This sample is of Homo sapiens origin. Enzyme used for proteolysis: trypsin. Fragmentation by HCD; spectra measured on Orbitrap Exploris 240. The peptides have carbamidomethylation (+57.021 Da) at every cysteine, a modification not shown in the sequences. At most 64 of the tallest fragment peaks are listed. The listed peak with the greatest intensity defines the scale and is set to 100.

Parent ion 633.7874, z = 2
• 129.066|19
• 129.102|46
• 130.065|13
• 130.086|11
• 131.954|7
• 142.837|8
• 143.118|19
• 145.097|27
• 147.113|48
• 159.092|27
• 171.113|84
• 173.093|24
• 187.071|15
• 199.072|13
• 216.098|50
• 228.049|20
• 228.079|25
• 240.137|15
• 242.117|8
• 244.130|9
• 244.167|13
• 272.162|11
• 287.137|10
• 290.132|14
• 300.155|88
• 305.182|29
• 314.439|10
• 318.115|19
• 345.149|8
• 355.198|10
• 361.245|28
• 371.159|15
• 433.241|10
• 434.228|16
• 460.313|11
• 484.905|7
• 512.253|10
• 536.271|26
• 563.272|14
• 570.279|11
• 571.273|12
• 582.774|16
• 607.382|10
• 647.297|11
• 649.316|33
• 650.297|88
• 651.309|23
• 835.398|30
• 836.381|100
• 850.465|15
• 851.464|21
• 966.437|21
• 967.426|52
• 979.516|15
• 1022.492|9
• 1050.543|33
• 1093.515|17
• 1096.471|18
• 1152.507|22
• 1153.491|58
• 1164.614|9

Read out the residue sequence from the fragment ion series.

Taking the precursor at m/z 633.7874 with its charge of 2+, we get a neutral mass of 1265.560 Da.

y ions, from the C-terminus, starting at water plus a proton (19.018):
y1 147.113: +128.095 = K
y3 305.182: +158.069 = tentatively A + S, or G + T, order unknown
y4 434.228: +129.046 = a gap consistent with E
y5 563.272: +129.044 = E
y6 650.297: +87.025 = S
y7 836.381: +186.084 = W
y8 967.426: +131.045 = M
y9 1096.471: +129.045 = E
y10 1153.491: +57.020 = G
Going from the last y ion to the whole peptide (MH+): 113.08 = L/I

b ions in order from the N-terminus, measured from a proton (1.007):
b2 171.113: +170.106 = tentatively A + V, or G + L/I, order unknown
b3 300.155: +129.042 = E

Partial sequence: LGEMWSE[129.046][158.069]K. L = Leu or Ile.

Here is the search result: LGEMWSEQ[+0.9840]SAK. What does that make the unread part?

Q[+0.9840] weighs 129.043, for the gap of 129.046.
SA weighs 158.069, for the gap of 158.069.
Its calculated mass is 1265.560 Da, and the precursor gives 1265.560.

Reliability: 0.95
Interpreted peaks: 836.381 is y7 | 650.297 is y6 | 300.155 is b3 | 171.113 is b2 | 1153.491 is y10 | 967.426 is y8 | 147.113 is y1 | 129.102 is y1-18 | 305.182 is y3 | 159.092 is Imm-W | 318.115 is int(GEM) | 143.118 is a2 | 1096.471 is y9 | 434.228 is y4 | 187.071 is int(GE) | 563.272 is y5 | 272.162 is a3 | 130.086 is y1-17